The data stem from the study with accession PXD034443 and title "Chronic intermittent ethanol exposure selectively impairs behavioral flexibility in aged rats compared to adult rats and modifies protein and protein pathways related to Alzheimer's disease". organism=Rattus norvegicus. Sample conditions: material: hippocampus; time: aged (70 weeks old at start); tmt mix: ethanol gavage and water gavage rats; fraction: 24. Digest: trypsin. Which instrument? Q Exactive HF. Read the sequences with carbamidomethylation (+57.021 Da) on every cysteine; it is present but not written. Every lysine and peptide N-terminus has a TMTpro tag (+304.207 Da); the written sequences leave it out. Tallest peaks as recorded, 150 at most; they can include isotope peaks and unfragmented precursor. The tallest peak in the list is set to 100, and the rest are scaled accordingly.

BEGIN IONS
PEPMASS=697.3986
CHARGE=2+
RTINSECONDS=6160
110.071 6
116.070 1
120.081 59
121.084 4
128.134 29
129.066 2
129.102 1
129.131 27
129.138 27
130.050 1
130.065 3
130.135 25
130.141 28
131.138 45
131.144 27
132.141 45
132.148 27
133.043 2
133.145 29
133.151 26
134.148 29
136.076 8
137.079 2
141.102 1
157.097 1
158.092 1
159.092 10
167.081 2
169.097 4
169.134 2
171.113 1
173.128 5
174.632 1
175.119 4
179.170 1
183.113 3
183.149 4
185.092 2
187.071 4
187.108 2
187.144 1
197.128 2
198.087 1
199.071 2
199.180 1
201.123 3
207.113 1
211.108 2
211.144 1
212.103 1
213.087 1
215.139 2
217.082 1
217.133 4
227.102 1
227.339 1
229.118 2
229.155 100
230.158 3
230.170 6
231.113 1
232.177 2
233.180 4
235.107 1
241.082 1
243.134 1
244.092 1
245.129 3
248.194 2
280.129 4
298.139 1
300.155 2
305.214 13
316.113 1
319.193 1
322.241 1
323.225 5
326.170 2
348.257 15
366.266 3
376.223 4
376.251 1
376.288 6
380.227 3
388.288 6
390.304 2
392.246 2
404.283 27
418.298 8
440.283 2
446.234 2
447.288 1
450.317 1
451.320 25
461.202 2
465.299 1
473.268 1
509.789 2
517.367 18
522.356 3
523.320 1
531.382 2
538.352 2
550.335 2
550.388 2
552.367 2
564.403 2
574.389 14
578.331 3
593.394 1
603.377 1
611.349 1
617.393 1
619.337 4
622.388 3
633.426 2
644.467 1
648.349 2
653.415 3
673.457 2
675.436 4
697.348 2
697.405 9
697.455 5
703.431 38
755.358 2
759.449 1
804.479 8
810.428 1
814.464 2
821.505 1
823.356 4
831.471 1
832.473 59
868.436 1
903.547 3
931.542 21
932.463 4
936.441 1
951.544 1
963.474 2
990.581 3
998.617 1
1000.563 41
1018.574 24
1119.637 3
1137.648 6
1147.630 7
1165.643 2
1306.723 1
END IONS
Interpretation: VLGEEVSFPL (confidence 99%)
Modified residues: only the fixed ones
Calculated mass: 1392.7825 Da
Bond coverage: 8 of 9
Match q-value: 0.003
Taxon: Rattus norvegicus
Observed mass: 1392.783 Da
What each peak is:
- 120.081: F immonium
- 121.084: F immonium isotope
- 128.134: reporter ion
- 129.131: reporter ion
- 129.138: reporter ion
- 130.135: reporter ion
- 130.141: reporter ion
- 131.138: reporter ion
- 131.144: reporter ion
- 132.141: reporter ion
- 132.148: reporter ion
- 133.145: reporter ion
- 133.151: reporter ion
- 134.148: reporter ion
- 169.097: int. VS-H2O
- 171.113: int. LG
- 187.071: int. GE
- 187.108: int. VS
- 201.123: int. EV-CO
- 207.113: int. SF-CO
- 211.108: int. EV-H2O
- 211.144: y2-H2O
- 217.133: int. FP-CO
- 229.118: int. EV
- 229.155: y2
- 230.158: y2 isotope
- 235.107: int. SF
- 245.129: int. FP
- 300.155: int. LGE
- 305.214: cleaved tag
- 316.113: int. GEE
- 376.223: y3
- 376.288: a1
- 404.283: b1
- 517.367: b2
- 574.389: b3
- 675.436: a4
- 703.431: b4
- 804.479: a5
- 814.464: b5-H2O
- 832.473: b5
- 903.547: a6
- 931.542: b6
- 990.581: a7
- 1000.563: b7-H2O
- 1018.574: b7
- 1137.648: a8
- 1147.630: b8-H2O
- 1165.643: b8